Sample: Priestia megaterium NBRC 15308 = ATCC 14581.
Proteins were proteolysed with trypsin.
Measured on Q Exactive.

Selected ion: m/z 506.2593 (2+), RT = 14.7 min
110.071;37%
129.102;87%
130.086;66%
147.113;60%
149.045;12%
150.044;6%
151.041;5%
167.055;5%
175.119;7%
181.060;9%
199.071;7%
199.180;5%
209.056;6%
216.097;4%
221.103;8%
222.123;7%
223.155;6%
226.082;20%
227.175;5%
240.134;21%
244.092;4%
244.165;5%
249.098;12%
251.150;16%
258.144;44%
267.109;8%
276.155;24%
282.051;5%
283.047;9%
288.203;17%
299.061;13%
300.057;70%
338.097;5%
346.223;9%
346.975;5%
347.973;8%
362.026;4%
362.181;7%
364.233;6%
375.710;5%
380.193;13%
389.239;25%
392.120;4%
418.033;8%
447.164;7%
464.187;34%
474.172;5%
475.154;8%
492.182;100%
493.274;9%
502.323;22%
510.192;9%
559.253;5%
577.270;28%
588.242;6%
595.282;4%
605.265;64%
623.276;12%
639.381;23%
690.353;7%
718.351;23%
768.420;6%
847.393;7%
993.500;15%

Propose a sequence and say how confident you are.
- ENEHLIEK (confidence 99%)

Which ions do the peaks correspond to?
110.07 imm H
129.10 y1-H2O+
130.09 y1-NH3+
147.11 y1+
199.18 LI-CO internal
216.10 a2+
223.16 HL-CO internal
226.08 b2-H2O+
227.18 LI internal
244.09 b2+
249.10 EH-H2O internal
251.15 HL internal
258.14 y2-H2O+
267.11 EH internal
276.16 y2+
362.18 EHL-H2O internal
364.23 HLI internal
375.71 y6-H2O++
380.19 EHL internal
389.24 y3+
492.18 b4-H2O+
493.27 EHLI internal
502.32 y4+
510.19 b4+
595.28 a5+
605.27 b5-H2O+
623.28 b5+
639.38 y5+
718.35 b6-H2O+
768.42 y6+
847.39 b7-H2O+

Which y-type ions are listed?
y1, y2, y3, y4, y5 and y6.

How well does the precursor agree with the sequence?
Calculation gives m/z 506.2589, hence an error of +0.8 ppm.

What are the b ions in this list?
b2, b4 and b5.